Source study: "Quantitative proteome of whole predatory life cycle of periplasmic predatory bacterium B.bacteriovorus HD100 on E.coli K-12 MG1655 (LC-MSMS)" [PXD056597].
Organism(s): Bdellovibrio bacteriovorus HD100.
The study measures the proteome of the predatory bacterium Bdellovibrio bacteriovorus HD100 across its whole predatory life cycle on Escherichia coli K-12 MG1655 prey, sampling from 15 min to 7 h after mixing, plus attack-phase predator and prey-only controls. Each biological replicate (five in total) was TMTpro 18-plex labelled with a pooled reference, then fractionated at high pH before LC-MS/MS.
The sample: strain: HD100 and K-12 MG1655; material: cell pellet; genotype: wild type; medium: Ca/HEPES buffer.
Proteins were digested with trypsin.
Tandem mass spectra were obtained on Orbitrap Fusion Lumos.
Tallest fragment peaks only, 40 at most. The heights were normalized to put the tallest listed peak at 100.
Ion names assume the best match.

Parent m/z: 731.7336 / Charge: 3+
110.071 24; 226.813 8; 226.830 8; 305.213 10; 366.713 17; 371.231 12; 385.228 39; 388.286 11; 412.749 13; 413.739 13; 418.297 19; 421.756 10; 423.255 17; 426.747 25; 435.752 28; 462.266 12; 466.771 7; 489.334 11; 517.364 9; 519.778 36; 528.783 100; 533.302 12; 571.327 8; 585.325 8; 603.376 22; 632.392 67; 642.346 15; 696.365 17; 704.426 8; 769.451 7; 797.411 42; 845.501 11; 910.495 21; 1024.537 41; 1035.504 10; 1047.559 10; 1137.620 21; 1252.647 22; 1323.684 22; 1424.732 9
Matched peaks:
m/z 533.302: y5
m/z 696.365: y6
m/z 797.411: y7
m/z 910.495: y8
m/z 1024.537: y9
m/z 1137.620: y10
m/z 1252.647: y11
m/z 1323.684: y12
m/z 1424.732: y13
m/z 418.297: b1
m/z 517.364: b2
m/z 632.392: b3
m/z 769.451: b4
m/z 385.228: b4++
m/z 435.752: b5++
m/z 528.783: b7++
m/z 585.325: b8++
m/z 642.346: b9++
m/z 426.747: b5-H2O++
m/z 462.266: b6-H2O++
m/z 519.778: b7-H2O++
m/z 110.071: imm H
m/z 305.213: cleaved tag
Leading candidate: [TMTpro]-IVDHTADINLTYSSIAR (99%)
Modified residues: a TMTpro tag on the N-terminus
Molecular formula: C90[13C]7H158N24[15N]2O31
Precursor mass error: +1.3 ppm
Explained intensity: 76%
Bonds covered: 12 of 16
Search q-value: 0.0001
Source protein: Capsular polysaccharide synthesis enzyme Cap5G (capG, Q6MME0)
Residues: 136-152
Observed mass: 2192.179 Da
Order not fixed by the main ion series: S13-R17